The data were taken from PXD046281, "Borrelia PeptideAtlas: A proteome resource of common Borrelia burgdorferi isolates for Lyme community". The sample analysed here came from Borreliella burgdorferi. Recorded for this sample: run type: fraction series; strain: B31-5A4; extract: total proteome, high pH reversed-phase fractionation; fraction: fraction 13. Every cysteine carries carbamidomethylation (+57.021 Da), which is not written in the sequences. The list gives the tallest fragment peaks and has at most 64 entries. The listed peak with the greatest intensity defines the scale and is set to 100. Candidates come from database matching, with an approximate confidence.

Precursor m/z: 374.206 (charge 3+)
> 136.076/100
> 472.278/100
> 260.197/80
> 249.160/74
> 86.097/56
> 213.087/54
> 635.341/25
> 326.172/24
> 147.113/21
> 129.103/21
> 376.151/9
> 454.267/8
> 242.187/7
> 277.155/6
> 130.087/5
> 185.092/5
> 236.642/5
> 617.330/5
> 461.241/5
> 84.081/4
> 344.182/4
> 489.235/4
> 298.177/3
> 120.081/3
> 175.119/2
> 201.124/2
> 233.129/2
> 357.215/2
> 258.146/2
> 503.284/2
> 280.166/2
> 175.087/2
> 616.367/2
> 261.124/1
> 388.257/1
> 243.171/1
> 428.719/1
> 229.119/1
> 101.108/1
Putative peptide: no confident match
Precursor neutral mass: 1119.596 Da